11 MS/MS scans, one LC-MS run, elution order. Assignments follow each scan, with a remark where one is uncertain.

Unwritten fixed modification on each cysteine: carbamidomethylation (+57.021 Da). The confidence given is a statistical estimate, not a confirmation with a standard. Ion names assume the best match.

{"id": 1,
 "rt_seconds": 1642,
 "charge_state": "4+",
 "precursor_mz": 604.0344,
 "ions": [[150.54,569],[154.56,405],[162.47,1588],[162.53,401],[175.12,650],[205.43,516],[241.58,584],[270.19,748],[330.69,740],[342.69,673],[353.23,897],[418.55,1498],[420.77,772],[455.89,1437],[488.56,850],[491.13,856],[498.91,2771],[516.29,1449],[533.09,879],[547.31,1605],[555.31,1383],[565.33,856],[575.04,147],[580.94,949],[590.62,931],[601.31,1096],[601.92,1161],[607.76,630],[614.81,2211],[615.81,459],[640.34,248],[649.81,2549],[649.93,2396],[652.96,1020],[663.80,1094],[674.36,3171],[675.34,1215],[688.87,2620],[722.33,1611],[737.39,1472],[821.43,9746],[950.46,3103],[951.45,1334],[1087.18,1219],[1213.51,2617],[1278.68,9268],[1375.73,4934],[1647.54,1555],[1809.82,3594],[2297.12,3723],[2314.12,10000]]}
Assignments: 175.12 y1; 516.29 y5; 674.36 y7; 821.43 y8; 950.46 y9; 270.19 b2; 1213.51 b10; 663.80 b11++; 488.56 b12+++; 353.23 b3-H3PO4; 547.31 b5-H3PO4; 342.69 b6-H3PO4++; 614.81 b11-H3PO4++
Putative peptide: RLT(+79.97)GHHETSNIHEFSAGVANR, fairly high; or RLTGHHET(+79.97)SNIHEFSAGVANR, very low; or RLTGHHETS(+79.97)NIHEFSAGVANR, very low
Precursor neutral mass: 2412.108 Da

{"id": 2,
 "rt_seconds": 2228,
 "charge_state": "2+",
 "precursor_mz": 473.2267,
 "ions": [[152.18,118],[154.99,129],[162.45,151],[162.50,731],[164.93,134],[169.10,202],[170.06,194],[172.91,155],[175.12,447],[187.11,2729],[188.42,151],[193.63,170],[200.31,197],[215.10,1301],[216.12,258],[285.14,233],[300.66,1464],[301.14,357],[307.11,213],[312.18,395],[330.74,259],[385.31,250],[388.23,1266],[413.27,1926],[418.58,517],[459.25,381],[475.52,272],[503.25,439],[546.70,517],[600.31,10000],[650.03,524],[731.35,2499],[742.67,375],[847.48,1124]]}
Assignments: 175.12 y1; 388.23 y3; 503.25 y4; 600.31 y5; 300.66 y5++; 731.35 y6; 215.10 b2; 187.11 a2
Putative peptide: DVMPDVNR, high
Precursor neutral mass: 944.439 Da

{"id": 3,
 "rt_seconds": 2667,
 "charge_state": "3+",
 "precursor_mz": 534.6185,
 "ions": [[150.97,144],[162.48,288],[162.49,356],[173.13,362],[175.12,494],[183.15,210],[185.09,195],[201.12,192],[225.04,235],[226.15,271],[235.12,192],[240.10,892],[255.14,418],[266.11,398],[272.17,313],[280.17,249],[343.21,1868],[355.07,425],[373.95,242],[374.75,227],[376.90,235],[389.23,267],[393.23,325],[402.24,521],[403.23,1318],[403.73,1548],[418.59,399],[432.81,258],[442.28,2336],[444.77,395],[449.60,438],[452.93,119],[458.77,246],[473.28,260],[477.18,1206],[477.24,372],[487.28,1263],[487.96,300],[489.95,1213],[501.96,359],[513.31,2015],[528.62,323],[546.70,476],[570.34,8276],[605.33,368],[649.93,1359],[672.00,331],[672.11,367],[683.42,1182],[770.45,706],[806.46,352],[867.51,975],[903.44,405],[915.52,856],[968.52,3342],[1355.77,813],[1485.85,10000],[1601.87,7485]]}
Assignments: 175.12 y1; 272.17 y2; 343.21 y3; 442.28 y4; 513.31 y5; 570.34 y6; 683.42 y7; 770.45 y8; 867.51 y9; 255.14 y2-NH3; 501.96 prec-H3PO4+++; 528.62 prec-H2O+++
Putative peptide: (+42.01)-ATS(+79.97)PKKPSLGAVAPR, medium; or (+42.01)-AT(+79.97)SPKKPSLGAVAPR, very low
Precursor neutral mass: 1600.834 Da

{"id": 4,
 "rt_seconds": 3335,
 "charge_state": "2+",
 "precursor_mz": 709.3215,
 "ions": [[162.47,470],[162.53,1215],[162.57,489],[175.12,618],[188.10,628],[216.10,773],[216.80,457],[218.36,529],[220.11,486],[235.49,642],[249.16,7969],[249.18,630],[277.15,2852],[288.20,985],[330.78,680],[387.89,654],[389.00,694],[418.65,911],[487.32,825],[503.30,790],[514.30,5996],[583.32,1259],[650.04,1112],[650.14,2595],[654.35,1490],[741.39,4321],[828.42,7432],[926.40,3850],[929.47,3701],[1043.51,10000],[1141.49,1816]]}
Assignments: 175.12 y1; 288.20 y2; 514.30 y4; 926.40 y8; 1141.49 y10; 277.15 b2; 583.32 y5-H3PO4; 654.35 y6-H3PO4; 741.39 y7-H3PO4; 828.42 y8-H3PO4; 929.47 y9-H3PO4; 1043.51 y10-H3PO4; 249.16 a2; 188.10 int(NT-CO); 216.10 int(NT)
Putative peptide: YLNTSSAS(+79.97)PELR, high
Precursor neutral mass: 1416.628 Da

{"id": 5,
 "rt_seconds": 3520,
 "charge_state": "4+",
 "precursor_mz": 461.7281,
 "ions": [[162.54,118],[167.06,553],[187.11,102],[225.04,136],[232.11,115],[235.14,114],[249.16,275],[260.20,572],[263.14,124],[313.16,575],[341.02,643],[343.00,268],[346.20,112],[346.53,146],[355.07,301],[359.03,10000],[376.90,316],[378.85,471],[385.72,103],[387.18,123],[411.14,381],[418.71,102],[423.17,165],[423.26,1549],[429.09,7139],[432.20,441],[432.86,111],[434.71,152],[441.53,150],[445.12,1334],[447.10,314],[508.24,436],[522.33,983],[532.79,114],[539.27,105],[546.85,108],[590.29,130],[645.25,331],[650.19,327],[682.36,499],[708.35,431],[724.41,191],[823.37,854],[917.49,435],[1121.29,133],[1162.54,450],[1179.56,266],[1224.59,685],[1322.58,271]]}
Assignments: 260.20 y2; 423.26 y3; 522.33 y4; 682.36 y5; 411.14 b3; 645.25 b5; 387.18 b6++; 508.24 b8++; 1162.54 b9; 441.53 b10+++; 313.16 b3-H3PO4; 434.71 b7-H2O++; 917.49 b8-H3PO4; 532.79 b9-H3PO4++; 1224.59 b10-H3PO4; 423.17 int(CVY)
Putative peptide: SRS(+79.97)PHKLEFCVYLK, medium; or S(+79.97)RSPHKLEFCVYLK, very low
Precursor neutral mass: 1842.883 Da

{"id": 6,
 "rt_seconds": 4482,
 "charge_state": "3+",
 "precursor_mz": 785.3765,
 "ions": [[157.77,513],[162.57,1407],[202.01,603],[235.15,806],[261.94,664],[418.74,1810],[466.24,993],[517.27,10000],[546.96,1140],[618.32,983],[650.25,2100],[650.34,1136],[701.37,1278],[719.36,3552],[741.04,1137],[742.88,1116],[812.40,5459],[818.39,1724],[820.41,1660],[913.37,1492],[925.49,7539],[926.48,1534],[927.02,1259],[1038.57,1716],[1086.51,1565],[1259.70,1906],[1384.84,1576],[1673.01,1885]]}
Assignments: 517.27 y5; 618.32 y6; 719.36 y7; 820.41 y8; 812.40 b8; 925.49 b9; 1038.57 b10; 701.37 y7-H2O
Putative peptide: VAAHTANFLLNTS(+79.97)GGTTTPASSR, low; or VAAHTANFLLNT(+79.97)SGGTTTPASSR, very low
Precursor neutral mass: 2353.108 Da

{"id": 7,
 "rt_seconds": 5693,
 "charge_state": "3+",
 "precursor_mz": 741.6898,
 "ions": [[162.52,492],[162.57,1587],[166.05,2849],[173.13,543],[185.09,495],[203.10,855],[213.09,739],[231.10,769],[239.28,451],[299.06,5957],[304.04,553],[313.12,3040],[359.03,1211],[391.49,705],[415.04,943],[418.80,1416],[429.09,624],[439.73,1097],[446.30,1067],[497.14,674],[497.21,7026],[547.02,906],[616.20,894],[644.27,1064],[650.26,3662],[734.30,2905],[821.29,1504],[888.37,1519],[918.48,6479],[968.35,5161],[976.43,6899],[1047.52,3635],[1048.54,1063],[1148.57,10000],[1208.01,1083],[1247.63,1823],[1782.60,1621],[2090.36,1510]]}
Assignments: 446.30 y4; 918.48 y8; 1047.52 y9; 1148.57 y10; 1247.63 y11; 734.30 b6; 976.43 b8; 439.73 b8-H3PO4++
Putative peptide: ARQS(+79.97)PNLEVTEDEDLSLVK, fairly high
Precursor neutral mass: 2222.048 Da

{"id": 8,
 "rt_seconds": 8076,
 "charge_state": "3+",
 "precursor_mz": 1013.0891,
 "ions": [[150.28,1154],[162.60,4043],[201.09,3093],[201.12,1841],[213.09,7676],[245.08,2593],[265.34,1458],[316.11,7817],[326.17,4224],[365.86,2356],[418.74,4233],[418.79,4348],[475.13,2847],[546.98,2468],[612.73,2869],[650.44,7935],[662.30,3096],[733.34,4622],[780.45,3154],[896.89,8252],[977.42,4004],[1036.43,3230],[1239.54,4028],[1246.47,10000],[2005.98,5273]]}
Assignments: 662.30 y6; 733.34 y7; 977.42 y9; 201.09 b2; 316.11 b3; 1246.47 b11; 326.17 int(PDL); 475.13 int(EDDD)
Putative peptide: AEDIDEEDDDVPDLVENFDEASKNEAN, low
Precursor neutral mass: 3036.245 Da

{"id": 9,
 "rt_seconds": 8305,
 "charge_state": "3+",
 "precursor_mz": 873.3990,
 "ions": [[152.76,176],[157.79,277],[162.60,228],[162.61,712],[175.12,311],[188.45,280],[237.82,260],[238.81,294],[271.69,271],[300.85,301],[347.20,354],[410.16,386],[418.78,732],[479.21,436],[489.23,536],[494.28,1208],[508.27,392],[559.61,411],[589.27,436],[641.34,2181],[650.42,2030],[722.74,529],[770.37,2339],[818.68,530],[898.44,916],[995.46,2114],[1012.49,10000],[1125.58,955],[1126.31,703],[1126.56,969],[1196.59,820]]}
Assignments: 175.12 y1; 347.20 y3; 494.28 y4; 641.34 y5; 770.37 y6; 898.44 y7; 1012.49 y8; 1125.58 y9; 1196.59 y10; 479.21 b4; 995.46 y8-NH3
Putative peptide: LSYDKVDFSS(+79.97)AEAINQEFFATR, low; or LSYDKVDFS(+79.97)SAEAINQEFFATR, very low; or LS(+79.97)YDKVDFSSAEAINQEFFATR, very low
Precursor neutral mass: 2617.175 Da

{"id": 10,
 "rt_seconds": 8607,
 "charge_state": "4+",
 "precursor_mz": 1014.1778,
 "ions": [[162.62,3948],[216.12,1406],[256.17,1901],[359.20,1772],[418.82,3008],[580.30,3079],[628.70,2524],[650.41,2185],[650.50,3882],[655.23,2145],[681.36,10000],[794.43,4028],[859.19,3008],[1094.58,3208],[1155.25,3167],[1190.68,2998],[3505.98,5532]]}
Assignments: 580.30 y5; 681.36 y6; 794.43 y7; 1094.58 y10; 359.20 y3-NH3
Putative peptide: KKGELMENDQDAMEYS(+79.97)S(+79.97)EEEEVDLQTALTGFQTK, very low; or KKGELMENDQDAMEY(+79.97)S(+79.97)SEEEEVDLQTALTGFQTK, very low; or KKGELMENDQDAMEY(+79.97)SS(+79.97)EEEEVDLQTALTGFQTK, very low
Precursor neutral mass: 4052.682 Da

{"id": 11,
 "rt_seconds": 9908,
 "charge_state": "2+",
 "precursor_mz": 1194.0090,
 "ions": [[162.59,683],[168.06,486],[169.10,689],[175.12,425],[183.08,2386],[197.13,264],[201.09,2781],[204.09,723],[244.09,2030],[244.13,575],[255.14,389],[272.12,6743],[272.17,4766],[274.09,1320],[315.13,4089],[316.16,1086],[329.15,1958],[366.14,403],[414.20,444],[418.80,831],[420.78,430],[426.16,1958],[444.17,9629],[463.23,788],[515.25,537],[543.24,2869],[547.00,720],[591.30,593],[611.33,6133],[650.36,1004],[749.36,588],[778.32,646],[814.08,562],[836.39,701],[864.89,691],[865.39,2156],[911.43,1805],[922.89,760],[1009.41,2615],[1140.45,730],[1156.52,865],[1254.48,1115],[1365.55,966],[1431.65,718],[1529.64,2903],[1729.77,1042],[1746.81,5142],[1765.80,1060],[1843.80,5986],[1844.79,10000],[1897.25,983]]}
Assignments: 175.12 y1; 272.17 y2; 611.33 y5; 778.32 y6; 1009.41 y9; 1140.45 y10; 1254.48 y11; 1529.64 y13; 1844.79 y16; 922.89 y16++; 201.09 b2; 272.12 b3; 329.15 b4; 444.17 b5; 543.24 b6; 255.14 y2-NH3; 911.43 y9-H3PO4; 1156.52 y11-H3PO4; 1365.55 y12-NH3; 1431.65 y13-H3PO4; 1746.81 y16-H3PO4; 183.08 b2-H2O; 426.16 b5-H2O; 244.13 a3; 515.25 a6; 169.10 int(PA); 197.13 int(VP); 244.09 int(AGD); 315.13 int(AAGD); 463.23 int(PAFF); 591.30 int(PAFFQ)
Putative peptide: (+42.01)-SAAGDVPAFFQNMGSSS(+79.97)PNQPR, fairly high; or (+42.01)-SAAGDVPAFFQNMGSS(+79.97)SPNQPR, very low
Precursor neutral mass: 2386.003 Da

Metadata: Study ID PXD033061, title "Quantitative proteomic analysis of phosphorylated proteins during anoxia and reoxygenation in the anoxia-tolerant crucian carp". The sample is from Carassius carassius. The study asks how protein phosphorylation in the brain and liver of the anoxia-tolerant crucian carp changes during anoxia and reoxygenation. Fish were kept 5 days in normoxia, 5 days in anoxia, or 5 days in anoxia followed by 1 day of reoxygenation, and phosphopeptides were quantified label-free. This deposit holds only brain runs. Recorded for this sample: material: brain; extract: phosphopeptides (TiO2 enrichment). Digestion enzyme: trypsin. The mass spectrometer used for acquisition was Q Exactive.